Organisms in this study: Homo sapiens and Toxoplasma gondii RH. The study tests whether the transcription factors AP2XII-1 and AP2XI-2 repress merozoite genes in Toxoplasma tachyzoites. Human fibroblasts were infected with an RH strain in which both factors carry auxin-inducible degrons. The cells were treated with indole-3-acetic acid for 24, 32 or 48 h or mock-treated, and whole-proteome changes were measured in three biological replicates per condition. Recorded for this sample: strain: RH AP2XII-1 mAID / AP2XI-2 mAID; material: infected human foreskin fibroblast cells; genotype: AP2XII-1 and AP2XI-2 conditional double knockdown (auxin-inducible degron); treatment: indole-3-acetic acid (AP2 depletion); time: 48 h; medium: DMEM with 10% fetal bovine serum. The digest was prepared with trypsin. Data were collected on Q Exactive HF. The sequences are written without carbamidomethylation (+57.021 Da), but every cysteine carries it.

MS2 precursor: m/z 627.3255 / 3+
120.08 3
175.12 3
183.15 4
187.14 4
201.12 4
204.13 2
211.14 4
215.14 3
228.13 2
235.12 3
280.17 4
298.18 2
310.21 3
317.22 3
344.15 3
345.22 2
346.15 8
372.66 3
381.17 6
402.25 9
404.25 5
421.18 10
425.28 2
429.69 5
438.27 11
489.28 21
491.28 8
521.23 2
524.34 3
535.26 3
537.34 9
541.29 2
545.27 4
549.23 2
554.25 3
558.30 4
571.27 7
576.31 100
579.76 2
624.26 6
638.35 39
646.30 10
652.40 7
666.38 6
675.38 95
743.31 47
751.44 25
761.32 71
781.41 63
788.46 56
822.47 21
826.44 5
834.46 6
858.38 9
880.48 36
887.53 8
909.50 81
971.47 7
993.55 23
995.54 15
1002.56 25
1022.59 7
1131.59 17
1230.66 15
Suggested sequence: HPEGPQDPLSALFSSLGK
Reliability: 99%
Chemical formula: C84H130N22O27
Matched intensity: 40%
Cleavages seen: 13 of 17
Protein: ATP-dependent protease ATP-binding subunit,putative (BN1205_008690, V4ZB93)
Order not shown by the fragments: H1-P2, E3-G4, P5-Q6, G17-K18
Peak assignments:
ion	m/z
F immonium	120.08
y2+	204.13
b2+	235.12
internal PLS-H2O	280.17
internal PLS	298.18
y3+	317.22
b3-H2O+	346.15
b7-NH3++	372.66
b7++	381.17
y4+	404.25
b4+	421.18
b8++	429.69
y5+	491.28
b10-NH3++	521.23
internal PEGPQD	624.26
y6+	638.35
b6+	646.30
b7-H2O+	743.31
y7+	751.44
b7+	761.32
y8+	822.47
b8+	858.38
y9+	909.50
b9+	971.47
y10+	1022.59
Likely interfering peptide: ITPIVQVEDVLVSSGGIR (3+), giving y1+ 175.12, b2+ 215.14, y3+ 345.22, y4+ 402.25, b4+ 425.28, y5+ 489.28, y6+ 576.31, b6+ 652.40, y7+ 675.38, y8+ 788.46, y9+ 887.53, b9+ 995.54, y10+ 1002.56